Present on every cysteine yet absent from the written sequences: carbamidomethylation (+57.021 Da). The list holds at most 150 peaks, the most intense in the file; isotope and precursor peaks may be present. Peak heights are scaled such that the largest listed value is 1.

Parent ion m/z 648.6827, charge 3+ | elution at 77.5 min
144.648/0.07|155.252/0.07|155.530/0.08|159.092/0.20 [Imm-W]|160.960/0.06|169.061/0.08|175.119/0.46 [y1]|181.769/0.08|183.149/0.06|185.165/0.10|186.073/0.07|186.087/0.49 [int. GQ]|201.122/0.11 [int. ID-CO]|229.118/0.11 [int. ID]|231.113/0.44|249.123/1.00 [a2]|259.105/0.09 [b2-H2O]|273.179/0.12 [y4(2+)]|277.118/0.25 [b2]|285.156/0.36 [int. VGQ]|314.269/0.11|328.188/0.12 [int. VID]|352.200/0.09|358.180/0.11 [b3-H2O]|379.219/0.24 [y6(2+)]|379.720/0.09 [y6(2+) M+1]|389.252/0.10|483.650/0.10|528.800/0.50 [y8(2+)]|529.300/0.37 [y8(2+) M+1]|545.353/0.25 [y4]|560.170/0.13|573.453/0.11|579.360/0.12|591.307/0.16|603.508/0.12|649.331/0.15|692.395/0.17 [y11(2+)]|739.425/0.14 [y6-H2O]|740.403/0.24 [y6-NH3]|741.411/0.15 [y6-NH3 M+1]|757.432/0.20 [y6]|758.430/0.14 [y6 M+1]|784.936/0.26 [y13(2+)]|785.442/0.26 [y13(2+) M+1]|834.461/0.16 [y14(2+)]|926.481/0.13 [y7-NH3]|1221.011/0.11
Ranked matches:
* EFVGQVIDIWPDLTRR, probability 0.90
Modified residues: none; Elemental formula: C89H138N24O25; Calculated monoisotopic mass: 1943.0265 Da; Precursor error: -0.1 ppm; Explained intensity: 74%; Bond coverage: 7 of 15; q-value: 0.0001; From protein: Trehalase (MMYC01_201791, A0A175WFJ6); Position in protein: 126-141; Species: Madurella mycetomatis; Neutral mass: 1943.026 Da; Order not fixed by the main ion series: E1-F2, G4-Q5, V6-D8, I9-W10, P11-D12, L13-R15

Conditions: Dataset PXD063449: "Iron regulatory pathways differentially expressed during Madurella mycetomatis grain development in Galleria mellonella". The sample is from Madurella mycetomatis. Proteolysis: trypsin. Fragment spectra were generated by HCD and measured on Q Exactive.